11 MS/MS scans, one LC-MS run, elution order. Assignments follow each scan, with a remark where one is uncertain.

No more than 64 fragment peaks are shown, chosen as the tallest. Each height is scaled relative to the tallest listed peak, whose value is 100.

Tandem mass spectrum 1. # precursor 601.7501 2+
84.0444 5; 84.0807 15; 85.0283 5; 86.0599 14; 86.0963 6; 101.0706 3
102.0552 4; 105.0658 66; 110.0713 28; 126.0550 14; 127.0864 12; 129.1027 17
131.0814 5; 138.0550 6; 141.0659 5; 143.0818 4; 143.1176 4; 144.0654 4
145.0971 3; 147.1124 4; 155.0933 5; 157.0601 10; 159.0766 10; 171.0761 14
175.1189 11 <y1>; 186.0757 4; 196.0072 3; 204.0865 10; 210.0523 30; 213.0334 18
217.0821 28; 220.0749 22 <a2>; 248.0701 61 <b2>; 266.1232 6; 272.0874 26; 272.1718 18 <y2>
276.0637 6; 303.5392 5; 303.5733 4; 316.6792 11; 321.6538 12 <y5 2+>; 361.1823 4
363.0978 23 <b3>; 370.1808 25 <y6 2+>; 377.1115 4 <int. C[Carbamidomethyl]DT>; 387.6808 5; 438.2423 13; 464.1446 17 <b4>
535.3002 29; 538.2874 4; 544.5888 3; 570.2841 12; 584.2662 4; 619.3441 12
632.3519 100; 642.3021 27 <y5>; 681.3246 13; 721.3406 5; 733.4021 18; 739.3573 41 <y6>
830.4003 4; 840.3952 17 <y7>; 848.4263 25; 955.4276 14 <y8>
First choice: SC[Carbamidomethyl]DTPP[Oxidation]PC[Carbamidomethyl]PR
Est. probability: 0.35
Could also be: SC[Carbamidomethyl]DTPPP[Oxidation]C[Carbamidomethyl]PR 0.35
Measured neutral mass: 1201.486 Da

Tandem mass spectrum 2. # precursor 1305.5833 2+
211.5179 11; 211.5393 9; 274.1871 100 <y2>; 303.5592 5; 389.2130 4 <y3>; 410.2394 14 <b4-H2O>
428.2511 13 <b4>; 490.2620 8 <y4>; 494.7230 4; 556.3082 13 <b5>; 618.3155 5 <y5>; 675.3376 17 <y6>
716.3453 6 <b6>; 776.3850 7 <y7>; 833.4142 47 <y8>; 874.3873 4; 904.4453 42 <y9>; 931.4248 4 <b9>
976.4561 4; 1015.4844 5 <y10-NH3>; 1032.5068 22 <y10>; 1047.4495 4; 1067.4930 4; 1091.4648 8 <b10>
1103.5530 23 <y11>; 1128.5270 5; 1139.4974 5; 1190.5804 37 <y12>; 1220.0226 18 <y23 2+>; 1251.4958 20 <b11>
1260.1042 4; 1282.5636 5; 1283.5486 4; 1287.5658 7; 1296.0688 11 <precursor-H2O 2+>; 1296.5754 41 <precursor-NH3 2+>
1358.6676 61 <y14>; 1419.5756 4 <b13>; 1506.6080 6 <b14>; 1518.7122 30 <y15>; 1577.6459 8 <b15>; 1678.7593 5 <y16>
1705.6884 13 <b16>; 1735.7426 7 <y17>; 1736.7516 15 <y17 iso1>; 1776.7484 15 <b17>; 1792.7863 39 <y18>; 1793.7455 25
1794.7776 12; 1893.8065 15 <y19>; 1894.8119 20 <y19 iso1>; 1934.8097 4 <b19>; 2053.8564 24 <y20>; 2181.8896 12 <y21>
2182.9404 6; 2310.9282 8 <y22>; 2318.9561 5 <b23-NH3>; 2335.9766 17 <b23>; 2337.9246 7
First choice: GLKEQC[Carbamidomethyl]TGGC[Carbamidomethyl]C[Carbamidomethyl]PASAQAGTGQTDVR isolated at M+1
Est. probability: 0.99
Could also be: none close
Elemental formula: C101H169N35O40S3
Measured neutral mass: 2609.152 Da (M+1 peak)

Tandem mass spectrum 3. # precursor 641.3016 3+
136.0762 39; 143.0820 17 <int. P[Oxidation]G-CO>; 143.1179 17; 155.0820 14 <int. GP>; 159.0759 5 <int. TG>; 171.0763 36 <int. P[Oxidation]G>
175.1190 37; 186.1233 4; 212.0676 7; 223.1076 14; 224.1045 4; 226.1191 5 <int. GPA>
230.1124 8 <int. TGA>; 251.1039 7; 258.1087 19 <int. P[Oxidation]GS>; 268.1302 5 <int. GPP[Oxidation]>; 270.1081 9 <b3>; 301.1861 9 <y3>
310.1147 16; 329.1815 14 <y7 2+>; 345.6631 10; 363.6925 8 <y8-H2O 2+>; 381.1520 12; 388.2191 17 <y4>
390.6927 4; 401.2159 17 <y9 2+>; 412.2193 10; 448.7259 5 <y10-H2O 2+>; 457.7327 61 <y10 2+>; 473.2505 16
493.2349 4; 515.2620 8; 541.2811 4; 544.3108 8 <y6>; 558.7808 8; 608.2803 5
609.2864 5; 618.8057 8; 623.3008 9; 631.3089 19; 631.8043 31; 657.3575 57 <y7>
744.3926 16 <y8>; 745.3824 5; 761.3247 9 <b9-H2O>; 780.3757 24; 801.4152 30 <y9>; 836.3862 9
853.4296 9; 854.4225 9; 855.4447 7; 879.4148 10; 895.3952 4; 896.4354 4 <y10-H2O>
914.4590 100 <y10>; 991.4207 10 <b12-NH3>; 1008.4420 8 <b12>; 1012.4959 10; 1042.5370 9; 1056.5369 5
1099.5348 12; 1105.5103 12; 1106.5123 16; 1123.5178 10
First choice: DGPP[Oxidation]GPAGNTGAP[Oxidation]GSP[Oxidation]GVSGPK
Est. probability: 0.35
Could also be: none close
Measured neutral mass: 1920.883 Da

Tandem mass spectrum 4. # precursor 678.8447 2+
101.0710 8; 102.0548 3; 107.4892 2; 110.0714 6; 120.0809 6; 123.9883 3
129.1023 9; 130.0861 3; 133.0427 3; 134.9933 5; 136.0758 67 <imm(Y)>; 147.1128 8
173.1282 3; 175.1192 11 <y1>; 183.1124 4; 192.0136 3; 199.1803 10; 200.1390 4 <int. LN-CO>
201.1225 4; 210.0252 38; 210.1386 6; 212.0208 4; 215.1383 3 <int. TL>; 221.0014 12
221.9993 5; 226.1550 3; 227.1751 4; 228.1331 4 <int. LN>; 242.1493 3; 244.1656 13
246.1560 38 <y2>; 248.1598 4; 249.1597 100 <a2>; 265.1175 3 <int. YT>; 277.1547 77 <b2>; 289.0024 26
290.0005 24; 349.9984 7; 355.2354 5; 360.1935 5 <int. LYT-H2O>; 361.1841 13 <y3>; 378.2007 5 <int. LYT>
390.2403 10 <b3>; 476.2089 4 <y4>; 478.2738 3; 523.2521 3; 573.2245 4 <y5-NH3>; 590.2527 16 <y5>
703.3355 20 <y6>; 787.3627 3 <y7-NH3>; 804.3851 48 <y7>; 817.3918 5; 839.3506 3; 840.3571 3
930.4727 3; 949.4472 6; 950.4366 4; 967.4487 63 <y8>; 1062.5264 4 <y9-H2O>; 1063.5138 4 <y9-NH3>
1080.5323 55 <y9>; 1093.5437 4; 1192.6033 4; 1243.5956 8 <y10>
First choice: IYLYTLNDN[Deamidated]AR
Est. probability: 0.99
Could also be: none close
Elemental formula: C61H93N15O20
Measured neutral mass: 1355.675 Da

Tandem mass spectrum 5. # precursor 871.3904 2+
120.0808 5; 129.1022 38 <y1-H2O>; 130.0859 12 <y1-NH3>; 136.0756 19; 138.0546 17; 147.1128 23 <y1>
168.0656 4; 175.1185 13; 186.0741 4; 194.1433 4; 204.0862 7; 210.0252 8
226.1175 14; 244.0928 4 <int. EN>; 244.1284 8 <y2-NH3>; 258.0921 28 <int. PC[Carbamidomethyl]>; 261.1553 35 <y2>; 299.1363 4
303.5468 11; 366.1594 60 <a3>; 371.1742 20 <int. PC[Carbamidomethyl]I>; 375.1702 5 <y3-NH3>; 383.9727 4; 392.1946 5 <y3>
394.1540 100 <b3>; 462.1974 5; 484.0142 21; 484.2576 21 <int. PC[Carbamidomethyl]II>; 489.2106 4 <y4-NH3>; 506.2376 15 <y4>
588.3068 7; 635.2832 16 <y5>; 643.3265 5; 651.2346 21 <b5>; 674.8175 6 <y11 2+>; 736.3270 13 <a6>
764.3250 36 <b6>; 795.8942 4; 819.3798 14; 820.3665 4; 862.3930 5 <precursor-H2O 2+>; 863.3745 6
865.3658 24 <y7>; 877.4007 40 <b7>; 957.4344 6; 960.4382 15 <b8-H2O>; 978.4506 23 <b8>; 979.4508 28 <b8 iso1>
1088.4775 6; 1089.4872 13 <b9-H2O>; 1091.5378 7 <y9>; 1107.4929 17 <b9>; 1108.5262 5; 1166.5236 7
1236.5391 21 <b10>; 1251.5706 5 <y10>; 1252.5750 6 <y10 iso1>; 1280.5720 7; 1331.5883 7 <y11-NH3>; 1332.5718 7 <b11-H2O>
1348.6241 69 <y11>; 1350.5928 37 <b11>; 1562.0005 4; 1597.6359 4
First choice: C[Pyro-carbamidomethyl]IHPC[Carbamidomethyl]IITEENMNK
Est. probability: 0.70
Could also be: none close
Measured neutral mass: 1740.766 Da

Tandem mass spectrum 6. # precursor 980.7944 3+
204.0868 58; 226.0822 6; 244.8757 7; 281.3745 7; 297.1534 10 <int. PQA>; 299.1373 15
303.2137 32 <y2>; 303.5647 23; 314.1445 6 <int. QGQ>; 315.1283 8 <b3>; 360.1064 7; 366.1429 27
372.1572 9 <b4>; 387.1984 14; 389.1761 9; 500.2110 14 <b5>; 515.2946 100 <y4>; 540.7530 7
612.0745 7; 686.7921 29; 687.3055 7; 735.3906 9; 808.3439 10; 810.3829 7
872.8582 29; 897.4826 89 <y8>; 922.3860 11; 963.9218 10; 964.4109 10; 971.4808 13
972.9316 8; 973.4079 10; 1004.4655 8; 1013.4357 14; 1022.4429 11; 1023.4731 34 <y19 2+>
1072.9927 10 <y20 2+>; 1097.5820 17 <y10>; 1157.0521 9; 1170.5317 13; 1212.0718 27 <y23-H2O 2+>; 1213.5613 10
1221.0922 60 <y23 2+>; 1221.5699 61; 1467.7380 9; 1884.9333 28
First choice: DAQGQPQAVPVAGDENEVTVPGLDPDRK with a calcium ion in place of two protons (+37.947 Da); the site is not settled
Est. probability: 0.40
Could also be: none close
Measured neutral mass: 2939.361 Da

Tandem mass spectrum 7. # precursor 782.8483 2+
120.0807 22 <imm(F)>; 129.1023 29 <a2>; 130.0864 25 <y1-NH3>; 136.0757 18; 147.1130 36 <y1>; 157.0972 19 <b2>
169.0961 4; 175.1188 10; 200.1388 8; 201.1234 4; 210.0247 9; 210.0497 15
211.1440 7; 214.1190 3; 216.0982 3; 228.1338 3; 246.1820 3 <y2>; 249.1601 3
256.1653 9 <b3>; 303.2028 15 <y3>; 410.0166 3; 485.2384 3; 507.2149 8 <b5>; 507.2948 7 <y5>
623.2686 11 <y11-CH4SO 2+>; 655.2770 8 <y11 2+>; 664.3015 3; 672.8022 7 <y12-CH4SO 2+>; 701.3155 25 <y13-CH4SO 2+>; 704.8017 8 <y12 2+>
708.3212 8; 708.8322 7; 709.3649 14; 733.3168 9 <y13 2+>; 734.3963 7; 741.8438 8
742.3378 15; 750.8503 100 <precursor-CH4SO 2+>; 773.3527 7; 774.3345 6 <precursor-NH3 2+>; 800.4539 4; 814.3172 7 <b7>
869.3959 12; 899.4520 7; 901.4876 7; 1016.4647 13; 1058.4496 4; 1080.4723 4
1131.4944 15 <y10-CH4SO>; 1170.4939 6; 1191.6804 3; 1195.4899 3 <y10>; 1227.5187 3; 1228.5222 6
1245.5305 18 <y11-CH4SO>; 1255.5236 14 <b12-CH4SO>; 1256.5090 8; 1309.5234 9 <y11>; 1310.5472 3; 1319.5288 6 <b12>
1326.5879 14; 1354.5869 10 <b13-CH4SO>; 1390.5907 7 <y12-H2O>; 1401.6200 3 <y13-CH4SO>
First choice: VGVNDFC[Carbamidomethyl]PM[Oxidation]GFGVK plus a sodium ion in place of a proton (+21.982 Da), site not determined
Est. probability: 0.65
Could also be: VGVNDFC[Carbamidomethyl]P[Oxidation]MGFGVK plus a sodium ion in place of a proton (+21.982 Da), site not determined 0.20
Measured neutral mass: 1563.682 Da

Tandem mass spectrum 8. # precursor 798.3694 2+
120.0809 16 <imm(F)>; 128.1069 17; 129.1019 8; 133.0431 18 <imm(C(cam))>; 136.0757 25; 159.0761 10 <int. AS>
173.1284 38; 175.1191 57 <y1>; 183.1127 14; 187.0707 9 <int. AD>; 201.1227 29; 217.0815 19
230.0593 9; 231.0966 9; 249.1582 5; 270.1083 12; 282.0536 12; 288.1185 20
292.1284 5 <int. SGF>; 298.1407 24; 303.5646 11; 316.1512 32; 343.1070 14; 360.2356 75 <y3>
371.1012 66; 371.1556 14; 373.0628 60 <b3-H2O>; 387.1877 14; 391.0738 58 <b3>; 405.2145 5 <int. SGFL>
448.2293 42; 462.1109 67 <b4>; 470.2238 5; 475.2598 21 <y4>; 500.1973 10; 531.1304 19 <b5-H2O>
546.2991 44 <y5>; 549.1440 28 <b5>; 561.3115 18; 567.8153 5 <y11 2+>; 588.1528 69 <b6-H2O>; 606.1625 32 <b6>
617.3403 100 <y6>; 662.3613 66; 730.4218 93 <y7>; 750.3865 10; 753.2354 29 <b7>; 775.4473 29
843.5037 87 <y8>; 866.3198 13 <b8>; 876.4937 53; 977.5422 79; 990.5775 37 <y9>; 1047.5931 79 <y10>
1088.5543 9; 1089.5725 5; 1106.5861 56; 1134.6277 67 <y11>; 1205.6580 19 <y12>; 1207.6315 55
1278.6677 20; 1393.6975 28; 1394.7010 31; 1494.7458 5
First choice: C[Pyro-carbamidomethyl]SC[Carbamidomethyl]ASGFLLAADGKR
Est. probability: 0.75
Could also be: none close
Measured neutral mass: 1594.724 Da

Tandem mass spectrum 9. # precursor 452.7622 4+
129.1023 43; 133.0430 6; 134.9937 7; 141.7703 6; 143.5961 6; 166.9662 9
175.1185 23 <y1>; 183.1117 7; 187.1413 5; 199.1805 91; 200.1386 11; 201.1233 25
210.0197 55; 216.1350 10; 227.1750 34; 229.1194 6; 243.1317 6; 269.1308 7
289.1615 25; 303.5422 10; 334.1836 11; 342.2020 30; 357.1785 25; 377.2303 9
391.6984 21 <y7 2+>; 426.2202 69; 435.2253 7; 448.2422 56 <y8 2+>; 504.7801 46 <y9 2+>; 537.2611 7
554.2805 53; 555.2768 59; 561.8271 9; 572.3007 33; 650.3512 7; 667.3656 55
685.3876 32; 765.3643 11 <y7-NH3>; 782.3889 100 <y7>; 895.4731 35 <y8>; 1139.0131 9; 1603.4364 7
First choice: NVSLKGTVIIIANHGDR isolated at M+1
Est. probability: 0.90
Could also be: none close
Elemental formula: C78H135N25O24
Measured neutral mass: 1807.020 Da (M+1 peak)

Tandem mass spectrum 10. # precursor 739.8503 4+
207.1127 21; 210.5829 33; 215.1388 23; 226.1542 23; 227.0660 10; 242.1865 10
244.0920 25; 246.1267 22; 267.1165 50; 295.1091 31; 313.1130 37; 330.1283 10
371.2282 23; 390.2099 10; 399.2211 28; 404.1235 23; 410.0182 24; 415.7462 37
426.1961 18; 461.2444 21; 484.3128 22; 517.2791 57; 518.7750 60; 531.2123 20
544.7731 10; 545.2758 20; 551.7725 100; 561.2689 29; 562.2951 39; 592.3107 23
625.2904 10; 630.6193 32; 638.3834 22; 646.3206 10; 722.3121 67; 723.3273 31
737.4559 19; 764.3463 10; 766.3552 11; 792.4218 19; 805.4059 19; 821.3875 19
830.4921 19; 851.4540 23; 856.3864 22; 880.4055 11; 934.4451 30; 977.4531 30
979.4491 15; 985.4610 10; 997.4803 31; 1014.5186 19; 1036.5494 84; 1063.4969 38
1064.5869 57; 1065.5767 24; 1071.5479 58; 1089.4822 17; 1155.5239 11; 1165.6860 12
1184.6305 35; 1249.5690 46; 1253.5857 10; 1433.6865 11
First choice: not identified
Measured neutral mass: 2955.372 Da

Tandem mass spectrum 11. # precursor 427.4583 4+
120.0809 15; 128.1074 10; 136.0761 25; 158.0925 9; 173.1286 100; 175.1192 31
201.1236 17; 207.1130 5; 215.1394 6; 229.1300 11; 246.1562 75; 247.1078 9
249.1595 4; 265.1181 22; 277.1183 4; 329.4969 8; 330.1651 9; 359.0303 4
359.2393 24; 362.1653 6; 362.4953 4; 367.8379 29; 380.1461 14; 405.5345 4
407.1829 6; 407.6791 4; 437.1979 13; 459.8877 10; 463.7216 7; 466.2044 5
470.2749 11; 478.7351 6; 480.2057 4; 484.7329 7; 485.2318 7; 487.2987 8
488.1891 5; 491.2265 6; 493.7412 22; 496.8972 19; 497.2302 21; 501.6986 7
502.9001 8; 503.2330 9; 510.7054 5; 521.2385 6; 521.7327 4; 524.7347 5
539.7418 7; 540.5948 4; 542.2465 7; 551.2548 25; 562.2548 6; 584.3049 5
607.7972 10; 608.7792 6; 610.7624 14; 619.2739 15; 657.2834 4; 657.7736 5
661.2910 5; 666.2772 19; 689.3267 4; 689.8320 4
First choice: no confident match
Measured neutral mass: 1705.804 Da

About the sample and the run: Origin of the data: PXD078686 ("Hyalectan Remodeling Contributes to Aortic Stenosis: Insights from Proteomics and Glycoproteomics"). The sample under study is from Homo sapiens. The sample: material: aortic valve leaflet; extract: 4 M guanidine hydrochloride extract (core matrisome), deglycosylated. Digestion of the proteins employed trypsin. Instrument and fragmentation method: Q Exactive HF, HCD.